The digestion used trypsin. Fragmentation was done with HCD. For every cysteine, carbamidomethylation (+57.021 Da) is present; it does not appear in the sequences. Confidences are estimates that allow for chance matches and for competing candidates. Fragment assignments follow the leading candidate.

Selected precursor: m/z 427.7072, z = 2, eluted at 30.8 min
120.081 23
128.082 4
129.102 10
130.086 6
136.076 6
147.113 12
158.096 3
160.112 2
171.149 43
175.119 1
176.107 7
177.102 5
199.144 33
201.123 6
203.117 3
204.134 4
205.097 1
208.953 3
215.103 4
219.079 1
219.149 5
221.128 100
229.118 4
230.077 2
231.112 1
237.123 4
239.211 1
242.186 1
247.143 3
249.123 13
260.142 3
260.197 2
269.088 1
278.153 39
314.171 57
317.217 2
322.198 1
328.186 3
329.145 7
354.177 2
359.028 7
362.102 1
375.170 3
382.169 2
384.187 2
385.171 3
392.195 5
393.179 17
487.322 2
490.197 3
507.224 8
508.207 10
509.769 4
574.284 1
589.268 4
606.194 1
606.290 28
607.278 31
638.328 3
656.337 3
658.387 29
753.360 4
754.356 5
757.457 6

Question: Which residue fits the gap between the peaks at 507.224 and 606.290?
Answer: Peak-to-peak difference 99.066; matches valine (V), residue mass 99.068.

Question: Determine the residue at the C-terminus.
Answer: Lysine [K].

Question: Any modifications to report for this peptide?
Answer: Negative.

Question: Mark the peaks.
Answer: Imm-F at 120.081; y1-18 at 129.102; y1-17 at 130.086; y1 at 147.113; int(VD) at 215.103; int(FV-28) at 219.149; a2 at 221.128; int(DN) at 230.077; b2-18 at 231.112; int(FV) at 247.143; b2 at 249.123; y2-18 at 260.142; y2 at 278.153; int(VDN) at 329.145; y3-17 at 375.170; y3 at 392.195; y4-17 at 490.197; y4 at 507.224; y5-17 at 589.268; y5 at 606.290; y6 at 753.360

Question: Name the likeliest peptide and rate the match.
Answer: {"TFVDNMK": 0.99}

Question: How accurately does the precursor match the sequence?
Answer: Computed m/z 427.7075, giving -0.6 ppm error.

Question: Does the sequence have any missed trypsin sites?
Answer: None present.

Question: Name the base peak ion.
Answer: The peak at m/z 221.128 is the ion a2, which here means the first 2 residues (TF), charge 1+, minus CO.